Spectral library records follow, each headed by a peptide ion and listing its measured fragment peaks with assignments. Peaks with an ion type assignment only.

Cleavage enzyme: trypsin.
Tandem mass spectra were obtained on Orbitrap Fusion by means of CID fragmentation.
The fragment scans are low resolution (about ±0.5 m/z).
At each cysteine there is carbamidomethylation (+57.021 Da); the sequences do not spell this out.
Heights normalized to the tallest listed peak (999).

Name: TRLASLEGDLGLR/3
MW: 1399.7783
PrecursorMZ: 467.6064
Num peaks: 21
175.10 88 y1
288.20 320 y2
321.85 167 b6²⁺
345.24 985 y3
371.23 114 b3
380.32 254 y7²⁺
386.33 779 b7²⁺
436.75 103 y8²⁺
442.37 216 b4
458.16 532 y4
459.08 140 y4+i
529.08 999 b10²⁺
557.37 210 b11²⁺
573.40 422 y5
574.36 105 y5+i
613.89 161 b12²⁺
630.43 776 y6
631.34 210 y6+i
642.45 323 b6
643.43 121 b6+i
759.37 118 y7
Est. probability: 0.99

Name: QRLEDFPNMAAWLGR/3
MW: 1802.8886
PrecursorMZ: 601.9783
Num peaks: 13
345.20 223 y3
501.06 426 b8²⁺
508.28 737 y9²⁺
531.33 999 y4
566.38 971 b9²⁺
581.98 414 y10²⁺
637.37 286 b11²⁺
642.37 299 b5
673.38 762 y6
704.09 172 y12²⁺
730.61 334 b12²⁺
787.18 254 b13²⁺
789.33 623 b6
Est. probability: 0.99